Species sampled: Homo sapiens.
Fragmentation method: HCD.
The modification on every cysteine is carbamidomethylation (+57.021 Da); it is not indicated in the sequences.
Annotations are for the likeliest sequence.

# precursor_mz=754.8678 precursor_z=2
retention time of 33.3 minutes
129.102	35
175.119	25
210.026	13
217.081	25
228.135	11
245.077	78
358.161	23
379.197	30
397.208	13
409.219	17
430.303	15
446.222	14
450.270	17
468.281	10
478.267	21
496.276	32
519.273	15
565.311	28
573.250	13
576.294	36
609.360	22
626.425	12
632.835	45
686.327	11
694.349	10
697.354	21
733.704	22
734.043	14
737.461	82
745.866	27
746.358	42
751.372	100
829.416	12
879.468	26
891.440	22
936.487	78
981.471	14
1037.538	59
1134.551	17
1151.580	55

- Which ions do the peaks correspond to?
  - 175.119: y1
- 409.219: y3
- 565.311: y5
- 694.349: y6
- 751.372: y7
- 879.468: y8
- 936.487: y9
- 1037.538: y10
- 519.273: y10^2
- 1151.580: y11
- 576.294: y11^2
- 632.835: y12^2
- 697.354: y13^2
- 245.077: b2
- 358.161: b3
- 573.250: b5
- 1134.551: y11-NH3
- 217.081: a2
- 745.866: prec-H2O^2
- 746.358: prec-NH3^2
- 228.135: internal LN

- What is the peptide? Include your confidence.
  DELNTGKGEGVAYR
How sure: 99%

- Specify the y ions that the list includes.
  y1, y3, y5, y6, y7, y8, y9, y10, y11, y12 and y13.